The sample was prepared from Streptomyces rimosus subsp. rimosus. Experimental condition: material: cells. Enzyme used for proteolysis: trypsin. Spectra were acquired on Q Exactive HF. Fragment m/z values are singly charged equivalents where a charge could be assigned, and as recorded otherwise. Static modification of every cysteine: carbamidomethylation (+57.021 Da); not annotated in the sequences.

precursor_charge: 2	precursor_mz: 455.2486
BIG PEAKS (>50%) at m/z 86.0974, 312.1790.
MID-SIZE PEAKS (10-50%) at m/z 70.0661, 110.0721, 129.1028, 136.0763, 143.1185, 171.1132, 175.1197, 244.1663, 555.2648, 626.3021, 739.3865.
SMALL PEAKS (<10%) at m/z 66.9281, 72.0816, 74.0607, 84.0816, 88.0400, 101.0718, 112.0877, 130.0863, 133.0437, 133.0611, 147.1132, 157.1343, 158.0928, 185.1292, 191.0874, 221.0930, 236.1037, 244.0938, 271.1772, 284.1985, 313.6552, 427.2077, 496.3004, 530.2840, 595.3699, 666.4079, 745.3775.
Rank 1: GLLAQDHR
Est. probability: 99%
Modified residues: none
Mass error: -0.2 ppm
Cleavages seen: 6 of 7
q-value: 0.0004
From protein: Isoleucine--tRNA ligase (ileS, A0ABY3Z8U7)
Residues: 174-181
Protein's organism: Streptomyces rimosus
Neutral mass: 908.483 Da
Peaks accounted for:
y(1) +R	175.1197
y(2) +H	312.1790
y(3) +D	427.2077
y(4) +Q	555.2648
y(5) +A	626.3021
y(5)^2	313.6552
y(6) +L	739.3865
b(2) +GL	171.1132
b(3) +L	284.1985
y(1)-NH3	158.0928
a(2)	143.1185
int LA-CO	157.1343
int LA	185.1292
int QD	244.0938
imm(L/I)	86.0974
imm(D)	88.0400
imm(Q)	101.0718
imm(H)	110.0721
imm(R-NH3)	112.0877